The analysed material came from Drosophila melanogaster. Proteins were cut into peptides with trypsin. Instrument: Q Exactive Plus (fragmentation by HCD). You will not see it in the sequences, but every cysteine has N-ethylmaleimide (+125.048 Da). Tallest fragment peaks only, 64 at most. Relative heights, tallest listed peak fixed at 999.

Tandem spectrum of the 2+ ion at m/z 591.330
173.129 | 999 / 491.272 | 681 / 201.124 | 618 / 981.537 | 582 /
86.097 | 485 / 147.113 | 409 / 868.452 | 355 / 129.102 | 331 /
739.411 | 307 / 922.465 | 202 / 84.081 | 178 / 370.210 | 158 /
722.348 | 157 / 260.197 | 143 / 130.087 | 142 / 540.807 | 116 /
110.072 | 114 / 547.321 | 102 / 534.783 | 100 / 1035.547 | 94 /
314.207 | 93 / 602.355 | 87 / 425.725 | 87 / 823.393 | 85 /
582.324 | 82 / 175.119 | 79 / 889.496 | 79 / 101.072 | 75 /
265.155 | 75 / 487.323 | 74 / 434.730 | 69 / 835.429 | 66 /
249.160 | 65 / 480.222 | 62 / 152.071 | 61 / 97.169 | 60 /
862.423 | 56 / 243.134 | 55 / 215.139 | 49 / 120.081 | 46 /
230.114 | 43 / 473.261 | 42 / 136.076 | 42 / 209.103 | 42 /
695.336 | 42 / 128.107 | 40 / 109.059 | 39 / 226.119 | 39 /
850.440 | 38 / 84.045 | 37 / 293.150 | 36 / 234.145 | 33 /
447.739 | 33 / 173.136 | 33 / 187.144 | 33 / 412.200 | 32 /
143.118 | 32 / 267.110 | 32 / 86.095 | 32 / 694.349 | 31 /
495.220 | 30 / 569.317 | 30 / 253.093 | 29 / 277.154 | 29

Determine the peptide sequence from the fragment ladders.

Precursor m/z = 591.330, charge = 2+, neutral mass = 1180.645 Da.

The y ladder begins at 19.018 (water plus a proton) and is read from the C-terminus:
y1 147.113: +128.095 = K
y2 260.197: +113.084 = L/I
y4 487.323: +227.126 = maybe A + R, or L/I + N, or Q + V; order not shown
y5 602.355: +115.032 = D
y6 739.411: +137.056 = H
y7 868.452: +129.041 = E
y8 981.537: +113.085 = L/I
Intact peptide (MH+) less the final y ion: 200.12 = maybe L/I + S, or T + V; order not shown

b series (read from the N-terminus; start 1.007, a proton):
b2 201.124: +200.117 = maybe L/I + S, or T + V; order not shown
b3 314.207: +113.083 = L/I
b? 695.336: +381.129 = residues left unassigned
b? 823.393: +128.057 = Q
b? 922.465: +99.072 = V
b? 1035.547: +113.082 = L/I
(MH+ - H2O) less the final b ion: 128.10 = K

Result: (200.117 Da)LEHDQVLK, incomplete where a mass is shown. L stands for leucine or isoleucine, which have the same mass.

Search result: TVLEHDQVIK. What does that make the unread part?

TV accounts for the 200.117 gap (calc. 200.116).
The whole peptide comes to 1180.645 Da, against 1180.645 measured.

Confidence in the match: 99%
Annotated peaks:
147.113 y1
260.197 y2
487.323 y4
602.355 y5
739.411 y6
370.210 y6^2
868.452 y7
434.730 y7^2
981.537 y8
491.272 y8^2
540.807 y9^2
201.124 b2
314.207 b3
695.336 b6
823.393 b7
412.200 b7^2
922.465 b8
1035.547 b9
129.102 y1-H2O
130.087 y1-NH3
850.440 y7-H2O
425.725 y7-H2O^2
173.129 a2
582.324 p-H2O^2
215.139 internal LE-CO
243.134 internal LE
253.093 internal HD
267.110 internal EH
480.222 internal HDQV
495.220 internal LEHD
84.045 immonium E-H2O
84.081 immonium K-NH3
86.097 immonium L/I
101.072 immonium Q
110.072 immonium H